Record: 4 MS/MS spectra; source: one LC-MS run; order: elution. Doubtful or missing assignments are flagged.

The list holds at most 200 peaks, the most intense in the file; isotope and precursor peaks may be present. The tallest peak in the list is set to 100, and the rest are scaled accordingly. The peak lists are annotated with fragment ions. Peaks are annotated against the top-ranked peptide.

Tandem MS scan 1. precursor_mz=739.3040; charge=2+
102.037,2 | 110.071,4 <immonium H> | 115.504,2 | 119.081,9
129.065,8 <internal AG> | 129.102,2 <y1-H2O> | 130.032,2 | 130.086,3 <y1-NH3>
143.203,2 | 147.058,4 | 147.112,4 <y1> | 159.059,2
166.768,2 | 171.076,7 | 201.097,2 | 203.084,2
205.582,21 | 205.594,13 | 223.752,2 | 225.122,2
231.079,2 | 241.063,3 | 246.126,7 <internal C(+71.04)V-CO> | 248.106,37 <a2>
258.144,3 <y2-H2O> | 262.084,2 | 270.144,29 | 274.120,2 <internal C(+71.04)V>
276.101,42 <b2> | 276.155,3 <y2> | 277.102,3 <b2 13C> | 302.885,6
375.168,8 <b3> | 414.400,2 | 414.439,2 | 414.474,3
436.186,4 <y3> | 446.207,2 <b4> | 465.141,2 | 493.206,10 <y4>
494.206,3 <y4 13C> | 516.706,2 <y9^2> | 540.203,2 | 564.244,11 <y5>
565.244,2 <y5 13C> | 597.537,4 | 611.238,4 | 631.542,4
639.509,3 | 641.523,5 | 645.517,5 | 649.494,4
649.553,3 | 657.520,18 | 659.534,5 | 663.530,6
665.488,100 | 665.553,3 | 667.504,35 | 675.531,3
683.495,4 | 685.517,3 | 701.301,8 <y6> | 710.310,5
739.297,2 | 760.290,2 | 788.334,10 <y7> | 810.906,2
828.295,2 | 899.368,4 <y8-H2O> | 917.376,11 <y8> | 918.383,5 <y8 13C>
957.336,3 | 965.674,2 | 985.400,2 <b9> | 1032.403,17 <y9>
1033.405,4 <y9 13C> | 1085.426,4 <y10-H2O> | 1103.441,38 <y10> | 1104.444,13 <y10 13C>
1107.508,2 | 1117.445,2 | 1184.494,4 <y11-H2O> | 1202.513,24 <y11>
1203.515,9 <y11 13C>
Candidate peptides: {"TC(+71.04)VADESHAGC(+57.02)EK": "75%", "other": "25%"}

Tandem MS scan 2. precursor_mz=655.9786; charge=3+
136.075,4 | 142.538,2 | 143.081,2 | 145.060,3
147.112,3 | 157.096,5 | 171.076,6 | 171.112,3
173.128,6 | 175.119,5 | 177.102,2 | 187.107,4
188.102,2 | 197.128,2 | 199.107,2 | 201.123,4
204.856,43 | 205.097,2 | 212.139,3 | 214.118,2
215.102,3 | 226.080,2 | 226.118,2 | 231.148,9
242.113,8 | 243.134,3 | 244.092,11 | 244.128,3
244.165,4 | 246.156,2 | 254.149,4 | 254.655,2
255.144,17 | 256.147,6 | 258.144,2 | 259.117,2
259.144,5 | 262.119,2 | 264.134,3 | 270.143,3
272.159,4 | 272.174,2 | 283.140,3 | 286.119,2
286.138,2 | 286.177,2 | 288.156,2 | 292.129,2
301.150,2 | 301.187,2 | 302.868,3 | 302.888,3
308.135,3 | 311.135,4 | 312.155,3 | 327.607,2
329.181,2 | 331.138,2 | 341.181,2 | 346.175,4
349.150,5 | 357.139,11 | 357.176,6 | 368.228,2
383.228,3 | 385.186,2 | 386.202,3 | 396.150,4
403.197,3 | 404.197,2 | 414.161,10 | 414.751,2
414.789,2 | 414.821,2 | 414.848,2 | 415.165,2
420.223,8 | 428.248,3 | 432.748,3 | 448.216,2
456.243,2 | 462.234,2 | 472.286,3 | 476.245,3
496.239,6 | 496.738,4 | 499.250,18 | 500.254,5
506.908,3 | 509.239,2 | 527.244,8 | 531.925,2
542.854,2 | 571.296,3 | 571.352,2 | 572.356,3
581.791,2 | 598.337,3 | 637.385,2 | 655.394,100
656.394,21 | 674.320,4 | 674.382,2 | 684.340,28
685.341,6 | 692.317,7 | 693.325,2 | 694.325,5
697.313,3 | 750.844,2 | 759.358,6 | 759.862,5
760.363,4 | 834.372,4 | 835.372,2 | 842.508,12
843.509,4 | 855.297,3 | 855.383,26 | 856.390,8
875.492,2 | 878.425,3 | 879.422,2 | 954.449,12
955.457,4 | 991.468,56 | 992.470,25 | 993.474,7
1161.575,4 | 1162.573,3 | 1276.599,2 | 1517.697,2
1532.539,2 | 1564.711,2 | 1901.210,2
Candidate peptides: not identified

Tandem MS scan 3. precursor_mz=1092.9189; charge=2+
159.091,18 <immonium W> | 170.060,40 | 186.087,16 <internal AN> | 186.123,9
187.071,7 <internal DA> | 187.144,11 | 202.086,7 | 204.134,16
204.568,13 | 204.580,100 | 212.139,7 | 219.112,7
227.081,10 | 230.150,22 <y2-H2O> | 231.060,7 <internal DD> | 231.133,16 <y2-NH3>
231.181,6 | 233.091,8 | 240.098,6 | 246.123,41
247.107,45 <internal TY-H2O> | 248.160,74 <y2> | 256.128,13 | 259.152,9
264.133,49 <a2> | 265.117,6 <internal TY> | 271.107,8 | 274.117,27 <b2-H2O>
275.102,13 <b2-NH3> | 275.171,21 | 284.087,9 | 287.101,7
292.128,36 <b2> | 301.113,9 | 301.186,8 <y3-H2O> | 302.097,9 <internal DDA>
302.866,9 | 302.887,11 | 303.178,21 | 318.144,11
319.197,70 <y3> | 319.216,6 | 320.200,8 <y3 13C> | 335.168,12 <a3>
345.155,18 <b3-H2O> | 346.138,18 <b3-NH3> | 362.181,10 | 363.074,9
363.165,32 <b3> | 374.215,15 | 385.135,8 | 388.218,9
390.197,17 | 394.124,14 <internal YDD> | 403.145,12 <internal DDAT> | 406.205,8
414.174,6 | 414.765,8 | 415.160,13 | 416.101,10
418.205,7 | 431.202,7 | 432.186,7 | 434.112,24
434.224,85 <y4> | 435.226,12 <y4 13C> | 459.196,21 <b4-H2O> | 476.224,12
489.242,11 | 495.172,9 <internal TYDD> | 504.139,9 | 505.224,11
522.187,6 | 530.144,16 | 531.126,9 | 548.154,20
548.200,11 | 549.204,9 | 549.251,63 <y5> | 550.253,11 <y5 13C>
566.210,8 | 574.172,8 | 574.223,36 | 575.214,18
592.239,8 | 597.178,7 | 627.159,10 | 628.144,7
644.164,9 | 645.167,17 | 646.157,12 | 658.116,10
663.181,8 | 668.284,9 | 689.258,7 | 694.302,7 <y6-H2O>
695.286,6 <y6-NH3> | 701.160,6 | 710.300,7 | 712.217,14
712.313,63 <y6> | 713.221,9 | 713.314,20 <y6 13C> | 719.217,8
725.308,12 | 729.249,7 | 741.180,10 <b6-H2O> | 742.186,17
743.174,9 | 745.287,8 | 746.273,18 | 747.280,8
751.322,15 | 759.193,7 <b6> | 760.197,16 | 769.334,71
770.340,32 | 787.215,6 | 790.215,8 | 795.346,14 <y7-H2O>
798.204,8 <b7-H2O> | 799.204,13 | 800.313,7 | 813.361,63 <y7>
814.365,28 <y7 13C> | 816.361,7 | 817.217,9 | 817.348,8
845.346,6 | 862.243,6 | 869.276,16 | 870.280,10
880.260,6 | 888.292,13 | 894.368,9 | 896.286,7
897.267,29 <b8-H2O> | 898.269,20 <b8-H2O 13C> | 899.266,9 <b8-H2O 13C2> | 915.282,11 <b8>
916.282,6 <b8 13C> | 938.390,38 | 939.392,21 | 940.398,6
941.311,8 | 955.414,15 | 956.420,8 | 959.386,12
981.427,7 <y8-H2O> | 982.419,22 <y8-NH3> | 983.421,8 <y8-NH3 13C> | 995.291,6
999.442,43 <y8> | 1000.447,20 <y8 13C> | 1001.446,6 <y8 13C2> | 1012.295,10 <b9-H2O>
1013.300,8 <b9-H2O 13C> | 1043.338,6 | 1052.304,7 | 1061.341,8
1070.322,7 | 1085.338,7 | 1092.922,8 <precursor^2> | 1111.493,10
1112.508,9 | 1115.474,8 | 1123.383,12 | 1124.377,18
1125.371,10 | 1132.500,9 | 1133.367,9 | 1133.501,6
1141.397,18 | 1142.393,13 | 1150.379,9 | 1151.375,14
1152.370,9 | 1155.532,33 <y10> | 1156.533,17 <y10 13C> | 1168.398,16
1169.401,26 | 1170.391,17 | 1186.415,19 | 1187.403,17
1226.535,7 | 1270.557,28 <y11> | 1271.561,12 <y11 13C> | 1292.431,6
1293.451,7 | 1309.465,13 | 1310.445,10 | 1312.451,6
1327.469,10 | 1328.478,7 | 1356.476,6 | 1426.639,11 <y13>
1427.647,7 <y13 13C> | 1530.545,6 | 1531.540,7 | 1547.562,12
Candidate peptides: {"QYANDNGVDGVWTYDDATK with an iron(III) ion in place of three protons (+52.911 Da); the site is not settled": "90%"}
Source protein: Immunoglobulin G-binding protein G (spg, P06654)
Position in protein: 328-346

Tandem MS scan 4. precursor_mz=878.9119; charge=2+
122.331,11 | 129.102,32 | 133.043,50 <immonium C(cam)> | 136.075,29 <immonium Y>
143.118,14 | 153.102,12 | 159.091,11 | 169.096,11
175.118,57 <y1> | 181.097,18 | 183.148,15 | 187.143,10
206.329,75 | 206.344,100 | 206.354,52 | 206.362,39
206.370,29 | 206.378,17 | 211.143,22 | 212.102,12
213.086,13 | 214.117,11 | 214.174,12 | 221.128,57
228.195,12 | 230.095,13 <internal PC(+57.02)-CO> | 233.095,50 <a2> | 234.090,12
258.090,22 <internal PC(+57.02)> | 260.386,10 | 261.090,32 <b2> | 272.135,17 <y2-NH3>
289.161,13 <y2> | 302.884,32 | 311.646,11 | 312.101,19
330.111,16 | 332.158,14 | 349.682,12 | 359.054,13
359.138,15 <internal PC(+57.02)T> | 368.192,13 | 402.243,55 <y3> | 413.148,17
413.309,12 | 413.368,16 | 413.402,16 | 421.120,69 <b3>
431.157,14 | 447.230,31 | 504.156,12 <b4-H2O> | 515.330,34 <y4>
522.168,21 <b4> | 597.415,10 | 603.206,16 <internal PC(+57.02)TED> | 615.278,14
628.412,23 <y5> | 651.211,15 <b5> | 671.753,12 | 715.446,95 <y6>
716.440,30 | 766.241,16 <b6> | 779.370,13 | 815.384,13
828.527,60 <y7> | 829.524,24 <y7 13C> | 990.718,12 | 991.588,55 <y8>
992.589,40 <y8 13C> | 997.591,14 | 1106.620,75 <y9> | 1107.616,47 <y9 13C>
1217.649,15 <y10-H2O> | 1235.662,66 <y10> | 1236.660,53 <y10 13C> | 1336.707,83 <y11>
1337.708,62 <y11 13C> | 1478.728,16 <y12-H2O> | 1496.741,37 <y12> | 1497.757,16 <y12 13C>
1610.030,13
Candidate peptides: {"M(+31.99)PC(+57.02)TEDYLSLILNR": "90%"}
Explained intensity: 57%
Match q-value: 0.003
Source protein: Albumin (ALB, P02769)
Position in protein: 469-482

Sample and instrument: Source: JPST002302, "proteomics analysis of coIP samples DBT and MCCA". Derived from Mus musculus. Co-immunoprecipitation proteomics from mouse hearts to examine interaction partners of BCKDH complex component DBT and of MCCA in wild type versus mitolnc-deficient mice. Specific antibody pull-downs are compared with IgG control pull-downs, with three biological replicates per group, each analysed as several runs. Experimental condition: genotype: wild type; treatment: IgG control pull-down. The protein sample was treated with trypsin for digestion. Spectra were acquired by HCD fragmentation; the instrument was Q Exactive.